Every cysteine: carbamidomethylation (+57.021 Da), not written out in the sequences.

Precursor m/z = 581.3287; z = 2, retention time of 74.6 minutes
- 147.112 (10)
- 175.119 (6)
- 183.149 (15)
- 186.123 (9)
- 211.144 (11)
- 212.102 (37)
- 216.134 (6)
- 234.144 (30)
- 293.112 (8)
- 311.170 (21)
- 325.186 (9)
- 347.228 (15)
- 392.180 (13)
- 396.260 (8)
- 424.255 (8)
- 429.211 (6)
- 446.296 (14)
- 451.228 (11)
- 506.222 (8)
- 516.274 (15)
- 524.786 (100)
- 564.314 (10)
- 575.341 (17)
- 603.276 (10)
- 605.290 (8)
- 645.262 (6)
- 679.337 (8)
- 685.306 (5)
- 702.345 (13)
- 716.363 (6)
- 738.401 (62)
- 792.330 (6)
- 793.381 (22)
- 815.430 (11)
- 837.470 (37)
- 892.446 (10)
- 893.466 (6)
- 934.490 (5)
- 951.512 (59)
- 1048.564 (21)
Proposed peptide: LPNVYEVISK [very strong, 99%]
Modifications: none
Theoretical neutral mass: 1160.6441 Da
Share of listed intensity explained: 83%
Bond coverage: 9 of 9
Taxon: Homo sapiens
Observed mass: 1160.643 Da
Order taken from the database: none
Fragment annotation: 524.786 -> y9^2 | 738.401 -> y6 | 951.512 -> y8 | 837.470 -> y7 | 212.102 -> internal PN | 234.144 -> y2 | 311.170 -> internal PNV | 1048.564 -> y9 | 575.341 -> y5 | 183.149 -> a2 | 516.274 -> y9-NH3^2 | 347.228 -> y3 | 446.296 -> y4 | 702.345 -> internal PNVYEV | 392.180 -> internal VYE | 815.430 -> b7 | 211.144 -> b2 | 147.112 -> y1 | 603.276 -> internal PNVYE | 325.186 -> b3 | 396.260 -> a4 | 506.222 -> internal NVYE | 293.112 -> internal YE | 424.255 -> b4 | 216.134 -> y2-H2O | 716.363 -> b6 | 934.490 -> y8-NH3

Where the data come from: The sample was taken from Homo sapiens. Conditions of this sample: strain: NB4; material: cells; medium: RPMI-1640; method: label-free nanoLC-MS/MS, Q Exactive, Top10 HCD. The peptide ions were fragmented by HCD.